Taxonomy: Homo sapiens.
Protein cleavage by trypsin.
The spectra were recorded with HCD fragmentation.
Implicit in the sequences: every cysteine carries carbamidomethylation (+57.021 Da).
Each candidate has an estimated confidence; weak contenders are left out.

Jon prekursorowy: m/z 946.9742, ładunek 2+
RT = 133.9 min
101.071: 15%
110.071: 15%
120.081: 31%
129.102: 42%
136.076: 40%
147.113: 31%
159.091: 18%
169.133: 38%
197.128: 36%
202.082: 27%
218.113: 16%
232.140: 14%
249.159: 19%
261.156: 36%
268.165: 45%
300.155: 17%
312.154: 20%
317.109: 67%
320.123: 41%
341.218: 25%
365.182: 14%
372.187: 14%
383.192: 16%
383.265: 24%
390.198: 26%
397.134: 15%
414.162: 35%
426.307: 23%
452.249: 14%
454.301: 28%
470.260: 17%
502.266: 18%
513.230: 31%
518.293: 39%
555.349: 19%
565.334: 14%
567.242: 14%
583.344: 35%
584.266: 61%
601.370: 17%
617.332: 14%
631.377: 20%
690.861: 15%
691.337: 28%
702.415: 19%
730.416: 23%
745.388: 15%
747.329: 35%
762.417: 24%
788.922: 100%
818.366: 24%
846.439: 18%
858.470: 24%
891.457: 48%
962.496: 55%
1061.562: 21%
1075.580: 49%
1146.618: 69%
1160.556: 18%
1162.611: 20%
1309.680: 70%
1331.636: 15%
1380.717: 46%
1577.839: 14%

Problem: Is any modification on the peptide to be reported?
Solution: The answer is no.

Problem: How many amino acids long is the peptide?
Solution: Residues: 17.

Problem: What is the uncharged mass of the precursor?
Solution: Mass (neutral) 1891.934 Da, computed as (m/z − 1.00728) × 2.

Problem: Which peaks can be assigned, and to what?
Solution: {"y1 +K": 147.113, "y2 +N": 261.156, "y3 +E": 390.198, "y4 +K": 518.293, "y5 +L": 631.377, "y6 +M": 762.417, "y7 +E": 891.457, "y8 +A": 962.496, "y9 +L": 1075.580, "y10 +A": 1146.618, "y11 +Y": 1309.680, "y12 +A": 1380.717, "y12(2+)": 690.861, "y14(2+) +PV": 788.922, "y15(2+) +D": 846.439, "b2 +SN": 202.082, "b3 +D": 317.109, "b4 +P": 414.162, "b5 +V": 513.230, "b6 +A": 584.266, "b7 +Y": 747.329, "b8 +A": 818.366, "y1-18": 129.102, "y3-18": 372.187, "y6-17": 745.388, "b4-17": 397.134, "b6-17": 567.242, "PV-28 internal": 169.133, "PV internal": 197.128, "PVA internal": 268.165, "DPV internal": 312.154, "DPVA internal": 383.192, "EMLK internal": 502.266, "immonium Y": 136.076}

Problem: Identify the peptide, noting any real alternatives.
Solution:
1) SNDPVAYALAEMLKENK: 99%

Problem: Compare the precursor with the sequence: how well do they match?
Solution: Taking 946.9748 as the calculated m/z, the error equals -0.6 ppm.

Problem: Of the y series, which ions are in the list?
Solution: y1, y2, y3, y4, y5, y6, y7, y8, y9, y10, y11, y12, y14 and y15.

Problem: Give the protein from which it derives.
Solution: Tropomodulin-1 (TMOD1, P28289), residues 236 to 252.